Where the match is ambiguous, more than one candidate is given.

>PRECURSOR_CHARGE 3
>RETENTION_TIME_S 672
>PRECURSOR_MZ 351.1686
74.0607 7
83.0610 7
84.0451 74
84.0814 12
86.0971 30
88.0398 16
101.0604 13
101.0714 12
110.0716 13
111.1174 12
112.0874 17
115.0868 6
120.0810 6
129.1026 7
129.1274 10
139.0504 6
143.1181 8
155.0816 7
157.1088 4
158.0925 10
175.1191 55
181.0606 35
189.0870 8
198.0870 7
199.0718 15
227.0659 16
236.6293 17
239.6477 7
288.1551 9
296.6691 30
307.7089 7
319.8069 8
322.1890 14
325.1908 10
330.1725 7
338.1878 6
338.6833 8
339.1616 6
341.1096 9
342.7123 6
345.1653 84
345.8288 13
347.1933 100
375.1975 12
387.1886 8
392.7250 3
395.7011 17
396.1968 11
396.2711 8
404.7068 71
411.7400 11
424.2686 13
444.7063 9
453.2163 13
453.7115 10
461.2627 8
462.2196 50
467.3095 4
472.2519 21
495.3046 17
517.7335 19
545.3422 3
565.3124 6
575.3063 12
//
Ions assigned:
| m/z | ion |
|---|---|
| 175.1191 | y1 +R |
| 322.1890 | y2 +F |
| 239.6477 | y3 2+ +R |
| 296.6691 | y4 2+ +N |
| 347.1933 | y5 2+ +T |
| 404.7068 | y6 2+ +D |
| 462.2196 | y7 2+ +D |
| 157.1088 | y1-H2O |
| 158.0925 | y1-NH3 |
| 461.2627 | y3-NH3 |
| 575.3063 | y4-NH3 |
| 288.1551 | y4-NH3 2+ |
| 338.1878 | y5-H2O 2+ |
| 338.6833 | y5-NH3 2+ |
| 395.7011 | y6-H2O 2+ |
| 396.1968 | y6-NH3 2+ |
| 453.2163 | y7-H2O 2+ |
| 453.7115 | y7-NH3 2+ |
| 227.0659 | b2-NH3 |
| 341.1096 | b3-H2O |
| 101.0714 | a1 |
| 345.1653 | precursor-H2O 3+ |
| 74.0607 | T immonium |
| 84.0451 | Q-NH3 immonium |
| 88.0398 | D immonium |
| 112.0874 | R-NH3 immonium |
| 120.0810 | F immonium |
Candidate: QDDTNRFR
Confidence in the match: secure, 99%
PTMs: none
Chemical formula: C42H66N16O16
Mass error: -0.3 ppm
Intensity explained: 62%
Source protein: Alpha/beta hydrolase domain-containing protein (FRAAL0319, Q0RTV3)
Location: 310-317
Measured neutral mass: 1050.484 Da
Stretches of unproven order: none

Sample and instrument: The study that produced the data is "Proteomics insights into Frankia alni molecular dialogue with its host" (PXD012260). The sample is from Frankia alni ACN14a. The sample: strain: ACN14a. Digestion protease: trypsin. The spectra were recorded on Q Exactive.